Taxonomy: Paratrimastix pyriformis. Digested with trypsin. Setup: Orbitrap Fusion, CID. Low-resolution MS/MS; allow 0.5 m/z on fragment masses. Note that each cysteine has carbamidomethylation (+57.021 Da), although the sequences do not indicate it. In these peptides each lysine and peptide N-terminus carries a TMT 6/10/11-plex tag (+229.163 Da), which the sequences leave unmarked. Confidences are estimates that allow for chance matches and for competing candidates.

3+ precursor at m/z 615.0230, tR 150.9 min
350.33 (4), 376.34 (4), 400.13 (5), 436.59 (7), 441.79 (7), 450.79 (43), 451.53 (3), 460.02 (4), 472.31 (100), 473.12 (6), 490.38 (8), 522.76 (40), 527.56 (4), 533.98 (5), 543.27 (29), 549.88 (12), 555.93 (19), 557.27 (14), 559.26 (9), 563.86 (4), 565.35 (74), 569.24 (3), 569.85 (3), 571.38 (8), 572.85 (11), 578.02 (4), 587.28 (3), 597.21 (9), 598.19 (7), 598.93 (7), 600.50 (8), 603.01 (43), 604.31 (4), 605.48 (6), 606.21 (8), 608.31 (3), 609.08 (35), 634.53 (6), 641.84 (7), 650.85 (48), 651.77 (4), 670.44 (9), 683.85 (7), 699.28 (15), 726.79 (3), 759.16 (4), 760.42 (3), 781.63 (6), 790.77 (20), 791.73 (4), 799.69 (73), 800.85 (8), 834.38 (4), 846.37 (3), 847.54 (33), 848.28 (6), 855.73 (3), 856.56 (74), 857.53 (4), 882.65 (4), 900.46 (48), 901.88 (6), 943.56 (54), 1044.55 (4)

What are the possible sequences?
VLDLETPFRPGGSLL
Confidence: firm, 99%
Alternative assignments: none

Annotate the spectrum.
543.27: y6
350.33: y7++
846.37: y8
943.56: y9
472.31: y9++
1044.55: y10
522.76: y10++
587.28: y11++
557.27: b3
670.44: b4
900.46: b6
572.85: b8++
650.85: b9++
799.69: b13++
856.56: b14++
490.38: b7-H2O++
790.77: b13-H2O++
847.54: b14-H2O++
699.28: y7 or b10++
609.08: p-H2O+++